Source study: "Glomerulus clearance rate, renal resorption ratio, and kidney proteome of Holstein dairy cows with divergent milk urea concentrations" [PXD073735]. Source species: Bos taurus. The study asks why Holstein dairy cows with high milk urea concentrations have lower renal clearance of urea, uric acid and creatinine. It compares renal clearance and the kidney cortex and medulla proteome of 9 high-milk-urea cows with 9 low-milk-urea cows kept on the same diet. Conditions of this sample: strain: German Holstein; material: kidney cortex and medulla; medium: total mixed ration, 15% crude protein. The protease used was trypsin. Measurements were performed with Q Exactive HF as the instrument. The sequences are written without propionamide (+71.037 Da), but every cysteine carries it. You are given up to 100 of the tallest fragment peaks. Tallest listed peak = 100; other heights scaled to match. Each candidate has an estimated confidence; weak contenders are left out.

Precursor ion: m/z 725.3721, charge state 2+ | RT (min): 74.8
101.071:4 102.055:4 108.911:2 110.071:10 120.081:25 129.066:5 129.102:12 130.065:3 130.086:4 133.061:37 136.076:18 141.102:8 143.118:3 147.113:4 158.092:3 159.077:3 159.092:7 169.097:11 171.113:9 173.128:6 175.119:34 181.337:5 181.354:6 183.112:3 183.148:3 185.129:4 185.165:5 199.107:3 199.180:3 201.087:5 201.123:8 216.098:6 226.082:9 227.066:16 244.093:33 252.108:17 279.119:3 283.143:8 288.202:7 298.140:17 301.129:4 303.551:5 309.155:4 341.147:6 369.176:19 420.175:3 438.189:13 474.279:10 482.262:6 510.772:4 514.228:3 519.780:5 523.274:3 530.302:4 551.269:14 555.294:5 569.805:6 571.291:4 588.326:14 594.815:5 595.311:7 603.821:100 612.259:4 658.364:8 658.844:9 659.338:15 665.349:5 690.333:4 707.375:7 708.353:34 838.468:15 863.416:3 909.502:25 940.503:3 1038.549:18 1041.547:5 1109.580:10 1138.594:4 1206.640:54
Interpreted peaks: 175.119 [y1 +R], 288.202 [y2 +I], 474.279 [y3 +W], 588.326 [y4 +N], 838.468 [y6 +IH], 909.502 [y7 +A], 1038.549 [y8 +E], 519.780 [y8 2+], 1109.580 [y9 +A], 555.294 [y9 2+], 1206.640 [y10 +P], 603.821 [y10 2+], 244.093 [b2 +DQ], 341.147 [b3 +P], 612.259 [b6 +AEA], 158.092 [y1-NH3], 571.291 [y4-NH3], 708.353 [y5-NH3], 510.772 [y8-H2O 2+], 594.815 [y10-H2O 2+], 595.311 [y10-NH3 2+], 658.844 [y11-H2O 2+], 659.338 [y11-NH3 2+], 226.082 [b2-H2O], 227.066 [b2-NH3], 216.098 [a2], 141.102 [int PA-CO], 169.097 [int PA], 185.129 [int AI], 201.087 [int AE], 252.108 [int HN], 298.140 [int PAE], 301.129 [int NW], 369.176 [int PAEA], 438.189 [int HNW], 482.262 [int PAEAI], 551.269 [int IHNW], 101.071 [imm Q], 102.055 [imm E], 110.071 [imm H], 159.092 [imm W]
Best candidate: DQPAEAIHNWIR, probability 0.90
Mods: none | Molecular formula: C64H96N20O19 | Calculated monoisotopic mass: 1448.7161 Da | Precursor error: +9.4 ppm | Share of listed intensity explained: 71% | Backbone bonds with an ion: 9 of 11 | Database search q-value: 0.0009 | Protein: 10-formyltetrahydrofolate dehydrogenase (ALDH1L1, E1BMG9) | Termini: one end was not made by the enzyme